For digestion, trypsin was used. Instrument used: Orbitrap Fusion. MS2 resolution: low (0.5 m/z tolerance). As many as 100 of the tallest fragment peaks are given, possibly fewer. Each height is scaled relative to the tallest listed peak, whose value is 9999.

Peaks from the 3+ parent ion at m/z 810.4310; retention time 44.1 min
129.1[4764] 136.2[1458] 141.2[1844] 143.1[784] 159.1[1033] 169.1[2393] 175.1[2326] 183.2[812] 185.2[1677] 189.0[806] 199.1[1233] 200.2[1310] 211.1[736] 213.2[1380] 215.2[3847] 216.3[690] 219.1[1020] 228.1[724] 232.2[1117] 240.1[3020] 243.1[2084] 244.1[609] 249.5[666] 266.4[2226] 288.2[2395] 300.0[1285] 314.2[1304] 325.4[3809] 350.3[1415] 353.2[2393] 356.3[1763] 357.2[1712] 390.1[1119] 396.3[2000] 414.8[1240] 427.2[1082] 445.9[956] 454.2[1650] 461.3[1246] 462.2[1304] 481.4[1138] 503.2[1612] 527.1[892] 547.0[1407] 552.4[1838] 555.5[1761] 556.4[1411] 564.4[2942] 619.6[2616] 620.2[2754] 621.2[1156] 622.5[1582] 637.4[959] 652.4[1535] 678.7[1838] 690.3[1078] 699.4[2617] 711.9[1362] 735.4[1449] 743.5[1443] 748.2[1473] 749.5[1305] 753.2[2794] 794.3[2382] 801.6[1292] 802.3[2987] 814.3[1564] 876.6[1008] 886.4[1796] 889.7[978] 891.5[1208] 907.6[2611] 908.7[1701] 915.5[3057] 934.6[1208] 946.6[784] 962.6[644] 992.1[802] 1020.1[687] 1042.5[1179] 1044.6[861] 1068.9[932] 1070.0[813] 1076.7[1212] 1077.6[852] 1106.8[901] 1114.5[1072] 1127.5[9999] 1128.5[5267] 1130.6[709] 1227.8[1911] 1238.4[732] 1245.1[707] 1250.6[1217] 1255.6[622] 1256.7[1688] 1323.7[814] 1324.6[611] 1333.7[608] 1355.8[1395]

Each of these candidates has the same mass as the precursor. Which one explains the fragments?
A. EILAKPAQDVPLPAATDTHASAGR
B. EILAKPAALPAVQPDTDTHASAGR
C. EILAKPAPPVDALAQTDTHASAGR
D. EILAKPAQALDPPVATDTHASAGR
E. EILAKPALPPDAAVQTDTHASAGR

Result: B, EILAKPAALPAVQPDTDTHASAGR. The b and y ion matches total 17 for A, 23 for B, 19 for C, 18 for D and 17 for E.

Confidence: 98%
Peak assignments: y1+ = 175.1; a2+ = 215.2; y2+ = 232.2; b2+ = 243.1; y7++ = 350.3; b3+ = 356.3; y4+ = 390.1; b4+ = 427.2; y5+ = 461.3; y11++ = 564.4; b6+ = 652.4; y7+ = 699.4; y8+ = 814.3; y18++ or b9-H2O+ = 889.7; b9+ = 907.6; b9+ 13C = 908.7; y9+ = 915.5; y11+ = 1127.5; y11+ 13C = 1128.5; y12+ = 1255.6